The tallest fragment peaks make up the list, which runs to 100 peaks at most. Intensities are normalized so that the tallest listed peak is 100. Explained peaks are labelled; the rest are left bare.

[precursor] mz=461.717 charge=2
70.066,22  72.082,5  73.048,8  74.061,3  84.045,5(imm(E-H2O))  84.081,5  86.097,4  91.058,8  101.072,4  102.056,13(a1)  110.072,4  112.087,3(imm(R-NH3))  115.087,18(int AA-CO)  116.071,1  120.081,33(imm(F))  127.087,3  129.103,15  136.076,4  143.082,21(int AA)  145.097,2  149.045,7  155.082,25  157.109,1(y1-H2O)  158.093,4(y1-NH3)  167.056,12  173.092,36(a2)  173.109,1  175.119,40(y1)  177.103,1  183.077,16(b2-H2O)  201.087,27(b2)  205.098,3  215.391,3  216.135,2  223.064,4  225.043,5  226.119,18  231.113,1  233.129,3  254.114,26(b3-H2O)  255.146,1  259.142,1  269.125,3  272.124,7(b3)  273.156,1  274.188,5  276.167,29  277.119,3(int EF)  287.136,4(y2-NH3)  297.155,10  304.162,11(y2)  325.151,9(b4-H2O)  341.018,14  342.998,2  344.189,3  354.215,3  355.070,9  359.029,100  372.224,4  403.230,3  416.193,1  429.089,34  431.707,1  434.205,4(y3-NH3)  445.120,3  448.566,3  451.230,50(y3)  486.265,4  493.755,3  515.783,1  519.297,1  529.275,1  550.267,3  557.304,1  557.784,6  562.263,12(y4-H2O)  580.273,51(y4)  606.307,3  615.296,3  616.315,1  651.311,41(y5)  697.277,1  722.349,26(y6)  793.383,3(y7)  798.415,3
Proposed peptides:
1) EAAAEFER [almost certain]
Theoretical neutral mass: 921.4192 Da; Backbone bonds with an ion: 7 of 7; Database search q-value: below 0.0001; Protein: methylmalonyl-CoA mutase (mutB, Q0RFZ8); Protein's organism: Frankia alni; Order not fixed by the main ion series: none

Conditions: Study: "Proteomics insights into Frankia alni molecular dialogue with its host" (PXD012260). Organism of origin: Frankia alni ACN14a. Recorded for this sample: strain: ACN14a. The protein sample was treated with trypsin for digestion. MS instrument: Q Exactive.